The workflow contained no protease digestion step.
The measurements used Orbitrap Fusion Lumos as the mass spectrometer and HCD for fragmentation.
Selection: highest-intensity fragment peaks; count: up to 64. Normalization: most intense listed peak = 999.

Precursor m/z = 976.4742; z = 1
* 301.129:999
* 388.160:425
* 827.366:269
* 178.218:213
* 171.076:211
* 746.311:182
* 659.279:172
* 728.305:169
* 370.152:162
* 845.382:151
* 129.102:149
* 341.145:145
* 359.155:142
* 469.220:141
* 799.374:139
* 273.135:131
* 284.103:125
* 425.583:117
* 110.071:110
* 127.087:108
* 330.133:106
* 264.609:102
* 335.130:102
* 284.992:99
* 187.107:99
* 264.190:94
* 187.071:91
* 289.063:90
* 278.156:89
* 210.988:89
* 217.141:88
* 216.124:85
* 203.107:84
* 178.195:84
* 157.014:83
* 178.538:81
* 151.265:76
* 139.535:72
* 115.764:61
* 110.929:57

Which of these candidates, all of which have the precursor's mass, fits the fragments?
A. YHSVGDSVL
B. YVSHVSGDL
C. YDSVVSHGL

YHSVGDSVL, option A. Looking at matched b and y ions, we get 5 for A, 1 for B and 1 for C.

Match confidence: 99%
Peak annotations: 110.071 (imm(H)), 187.107 (internal SV), 273.135 (a2), 301.129 (b2), 359.155 (internal SVGD), 388.160 (b3), 469.220 (b4-H2O), 659.279 (b6), 728.305 (b7-H2O), 746.311 (b7), 827.366 (b8-H2O), 845.382 (b8)